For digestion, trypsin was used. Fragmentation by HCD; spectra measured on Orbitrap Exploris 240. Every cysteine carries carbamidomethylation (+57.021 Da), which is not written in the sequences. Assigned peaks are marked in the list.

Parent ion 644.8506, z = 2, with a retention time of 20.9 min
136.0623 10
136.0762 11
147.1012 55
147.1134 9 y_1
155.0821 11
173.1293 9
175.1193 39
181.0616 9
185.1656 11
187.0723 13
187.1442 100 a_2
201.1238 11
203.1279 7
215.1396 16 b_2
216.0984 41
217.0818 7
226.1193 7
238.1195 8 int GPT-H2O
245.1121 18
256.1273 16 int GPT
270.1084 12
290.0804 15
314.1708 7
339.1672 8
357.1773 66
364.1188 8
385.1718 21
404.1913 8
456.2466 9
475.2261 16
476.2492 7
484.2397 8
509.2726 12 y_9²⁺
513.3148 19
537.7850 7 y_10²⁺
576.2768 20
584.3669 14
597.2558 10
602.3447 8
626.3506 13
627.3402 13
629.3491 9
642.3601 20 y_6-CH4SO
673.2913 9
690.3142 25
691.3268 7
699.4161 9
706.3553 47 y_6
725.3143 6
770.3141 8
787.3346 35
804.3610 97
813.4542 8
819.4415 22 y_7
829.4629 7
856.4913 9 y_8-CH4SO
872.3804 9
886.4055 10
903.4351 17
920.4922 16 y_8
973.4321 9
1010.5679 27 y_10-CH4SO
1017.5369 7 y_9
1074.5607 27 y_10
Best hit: TIGPTLGM(+15.99)QNIK
Conf.: firm
Could also be: none
Mods: oxidation on M8 | Calculated mass: 1287.6857 Da | Precursor mass error: +0.8 ppm | Bond coverage: 6 of 11 | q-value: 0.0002 | Stretches of unproven order: T1-I2, G7-I11
Likely interfering peptide: SQVTFQYDDGK, 2+, precursor 644.30. Ions: b_2 216.10, y_5 597.26, y_6 725.31, y_7 872.38, y_8 973.43